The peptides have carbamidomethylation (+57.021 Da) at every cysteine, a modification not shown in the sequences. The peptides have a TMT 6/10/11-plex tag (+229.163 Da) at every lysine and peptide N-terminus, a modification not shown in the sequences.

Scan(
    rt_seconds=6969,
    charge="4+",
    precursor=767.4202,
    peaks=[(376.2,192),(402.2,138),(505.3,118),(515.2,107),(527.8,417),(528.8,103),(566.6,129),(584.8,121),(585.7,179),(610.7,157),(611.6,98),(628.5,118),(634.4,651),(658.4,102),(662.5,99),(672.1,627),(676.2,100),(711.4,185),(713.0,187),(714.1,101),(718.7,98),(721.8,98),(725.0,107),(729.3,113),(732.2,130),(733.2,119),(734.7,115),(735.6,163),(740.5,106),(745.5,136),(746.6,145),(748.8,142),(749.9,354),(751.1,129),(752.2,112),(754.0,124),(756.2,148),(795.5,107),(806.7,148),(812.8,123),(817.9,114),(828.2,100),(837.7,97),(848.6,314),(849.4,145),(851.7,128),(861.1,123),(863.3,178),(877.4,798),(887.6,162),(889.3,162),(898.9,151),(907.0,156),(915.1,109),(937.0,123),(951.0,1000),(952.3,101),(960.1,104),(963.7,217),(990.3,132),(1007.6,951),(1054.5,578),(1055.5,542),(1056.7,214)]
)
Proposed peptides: {"GHAAPILYSVWAEAGFLPEAELLNLR": "very strong"}
Modifications: only the fixed ones; Monoisotopic mass: 3065.6541 Da; Intensity explained: 29%; Bond coverage: 9 of 25; Residues the ladder does not order: G1-V10, W11-E13, P18-E21, N24-R26
Annotated peaks:
y3 +NLR	402.2
y4 +L	515.2
y5 +L	628.5
y9	1054.5
y9²⁺	527.8
y13²⁺	721.8
y16²⁺ +WAE	915.1
b14²⁺	848.6
b15²⁺ +G	877.4
b16²⁺ +F	951.0
b11²⁺ or y13-H2O²⁺	713.0

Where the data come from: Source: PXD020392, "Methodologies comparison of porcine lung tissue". The sample material stems from Sus scrofa domesticus. Protein digestion was performed with trypsin. Data were collected with CID fragmentation on Orbitrap Fusion Lumos. The fragment scans are low resolution (about ±0.5 m/z).